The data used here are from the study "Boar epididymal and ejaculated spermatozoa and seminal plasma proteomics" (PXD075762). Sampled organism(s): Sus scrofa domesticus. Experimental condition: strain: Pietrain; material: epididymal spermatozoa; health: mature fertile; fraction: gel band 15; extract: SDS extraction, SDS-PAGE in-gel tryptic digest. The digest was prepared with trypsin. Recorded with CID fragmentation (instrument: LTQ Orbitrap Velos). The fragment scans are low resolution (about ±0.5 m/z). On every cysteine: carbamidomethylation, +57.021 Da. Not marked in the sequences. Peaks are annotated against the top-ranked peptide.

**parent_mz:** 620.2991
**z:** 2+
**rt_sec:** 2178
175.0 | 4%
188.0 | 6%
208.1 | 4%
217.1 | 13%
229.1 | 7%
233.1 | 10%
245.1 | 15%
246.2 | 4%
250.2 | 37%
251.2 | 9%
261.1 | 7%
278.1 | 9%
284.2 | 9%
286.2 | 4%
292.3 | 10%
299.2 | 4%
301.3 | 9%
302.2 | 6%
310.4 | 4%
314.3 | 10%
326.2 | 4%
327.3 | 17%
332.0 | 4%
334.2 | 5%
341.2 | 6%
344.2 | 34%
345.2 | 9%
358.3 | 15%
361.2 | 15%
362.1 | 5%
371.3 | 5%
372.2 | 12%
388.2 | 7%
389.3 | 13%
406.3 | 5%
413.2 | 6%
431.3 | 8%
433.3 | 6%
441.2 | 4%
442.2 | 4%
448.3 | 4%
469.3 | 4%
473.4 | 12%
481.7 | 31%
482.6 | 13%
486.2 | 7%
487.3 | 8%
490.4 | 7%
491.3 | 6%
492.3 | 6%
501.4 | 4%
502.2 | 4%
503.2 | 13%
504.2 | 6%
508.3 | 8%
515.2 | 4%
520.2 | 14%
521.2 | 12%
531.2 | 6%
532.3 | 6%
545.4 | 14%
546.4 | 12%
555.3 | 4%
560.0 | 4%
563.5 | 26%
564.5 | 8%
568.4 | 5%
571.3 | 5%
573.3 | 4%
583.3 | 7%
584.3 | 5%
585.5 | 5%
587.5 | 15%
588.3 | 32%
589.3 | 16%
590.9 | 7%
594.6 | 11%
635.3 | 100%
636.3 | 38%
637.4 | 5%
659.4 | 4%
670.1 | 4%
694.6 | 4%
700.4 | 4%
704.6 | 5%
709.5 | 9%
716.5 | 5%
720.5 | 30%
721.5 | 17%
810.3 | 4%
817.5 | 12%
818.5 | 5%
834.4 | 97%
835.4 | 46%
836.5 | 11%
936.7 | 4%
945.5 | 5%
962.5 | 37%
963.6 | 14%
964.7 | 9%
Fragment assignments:
ion	m/z
y_2 +WR	361.2
y_3 +F	508.3
y_5 +DP	720.5
y_6 +N	834.4
y_7 +K	962.5
y_7++	481.7
y_8++ +Y	563.5
b_2 +NY	278.1
b_3 +K	406.3
b_4 +N	520.2
b_5 +D	635.3
y_2-NH3	344.2
y_4-NH3	588.3
y_7-NH3	945.5
b_2-NH3	261.1
b_3-H2O	388.2
b_3-NH3	389.3
b_4-NH3	503.2
a_2	250.2
y_2 isotope	362.1
y_4-NH3 isotope	589.3
b_5 isotope	636.3
y_5 isotope	721.5
y_6 isotope	835.4
y_7 isotope	963.6
Peptide candidates:
  NYKNDPFWR: 99%
Modified residues: none
Theoretical neutral mass: 1238.5833 Da
Precursor error: +0.3 ppm
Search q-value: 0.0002
Measured neutral mass: 1238.584 Da
Residues the ladder does not order: W8-R9